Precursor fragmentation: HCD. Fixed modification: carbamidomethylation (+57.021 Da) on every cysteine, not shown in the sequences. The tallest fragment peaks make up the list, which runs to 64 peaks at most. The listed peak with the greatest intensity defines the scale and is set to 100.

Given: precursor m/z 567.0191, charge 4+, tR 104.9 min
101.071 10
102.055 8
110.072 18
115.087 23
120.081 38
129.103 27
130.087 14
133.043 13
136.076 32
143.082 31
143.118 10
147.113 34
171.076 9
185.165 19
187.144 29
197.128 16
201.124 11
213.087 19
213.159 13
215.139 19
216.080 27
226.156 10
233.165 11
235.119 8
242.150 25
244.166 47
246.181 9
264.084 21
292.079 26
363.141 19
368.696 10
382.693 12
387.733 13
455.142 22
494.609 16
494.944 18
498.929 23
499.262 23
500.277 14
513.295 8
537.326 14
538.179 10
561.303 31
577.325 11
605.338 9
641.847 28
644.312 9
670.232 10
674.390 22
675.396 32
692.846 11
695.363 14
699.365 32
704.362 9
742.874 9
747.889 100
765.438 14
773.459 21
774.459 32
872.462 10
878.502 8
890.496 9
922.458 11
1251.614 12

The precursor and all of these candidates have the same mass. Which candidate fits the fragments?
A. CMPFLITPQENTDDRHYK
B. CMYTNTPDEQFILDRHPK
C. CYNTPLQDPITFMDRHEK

Best fit: B

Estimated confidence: 90%
Fragment annotation: 147.11 y1; 244.17 y2; 537.33 y4; 765.44 y6; 513.30 y8²⁺; 577.33 y9²⁺; 641.85 y10²⁺; 699.37 y11²⁺; 747.89 y12²⁺; 498.93 y12³⁺; 292.08 b2; 455.14 b3; 670.23 b5; 129.10 y1-H2O; 130.09 y1-NH3; 226.16 y2-H2O; 538.18 b4-H2O; 133.04 a1; 264.08 a2; 213.09 int(PD); 235.12 int(HP); 101.07 immonium Q; 102.06 immonium E; 110.07 immonium H; 120.08 immonium F; 136.08 immonium Y; 499.26 y12³⁺ 13C